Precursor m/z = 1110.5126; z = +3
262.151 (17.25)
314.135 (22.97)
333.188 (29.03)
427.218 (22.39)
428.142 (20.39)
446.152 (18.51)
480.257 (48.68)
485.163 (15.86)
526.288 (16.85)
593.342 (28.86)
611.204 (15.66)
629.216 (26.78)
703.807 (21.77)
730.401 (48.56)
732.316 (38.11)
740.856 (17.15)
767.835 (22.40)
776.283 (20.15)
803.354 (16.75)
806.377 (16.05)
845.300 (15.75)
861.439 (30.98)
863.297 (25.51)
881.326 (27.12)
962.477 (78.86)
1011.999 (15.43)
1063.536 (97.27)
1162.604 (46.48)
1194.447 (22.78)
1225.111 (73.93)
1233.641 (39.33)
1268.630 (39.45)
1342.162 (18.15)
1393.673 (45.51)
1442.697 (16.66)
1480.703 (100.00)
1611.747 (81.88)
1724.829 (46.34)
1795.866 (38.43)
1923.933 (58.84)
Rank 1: DN[Deamidated]GGTGGSFSPTDLVGAALMSC[Carbamidomethyl]AVTTMHLFASR, probability 0.95
Monoisotopic mass: 3328.5162 Da
Precursor mass error: -0.1 ppm
Intensity explained: 83%
Bonds covered: 21 of 32
Source protein: OsmC/Ohr family protein (MXAN_2740, Q1D8R6)
Observed mass: 3328.516 Da
Marked peaks:
262.151: y2
333.188: y3
480.257: y4
593.342: y5
730.401: y6
861.439: y7
1063.536: y9
1162.604: y10
1233.641: y11
1393.673: y12
1480.703: y13
740.856: y13^2
1611.747: y14
806.377: y14^2
1724.829: y15
1795.866: y16
1923.933: y18
1011.999: y19^2
1225.111: y23^2
1268.630: y24^2
1342.162: y25^2
1442.697: y28^2
446.152: b5
881.326: b10
1194.447: b13
428.142: b5-H2O
485.163: b6-H2O
629.216: b8-H2O
776.283: b9-H2O
314.135: int PTD
427.218: int PTDL
526.288: int PTDLV

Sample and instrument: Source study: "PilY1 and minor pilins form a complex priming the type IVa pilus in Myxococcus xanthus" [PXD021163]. Material from Myxococcus xanthus DK 1622 was analysed. Conditions of this sample: strain: DK1622 derivative. Enzymatic digestion was performed using trypsin. Instrument for these spectra: Q Exactive.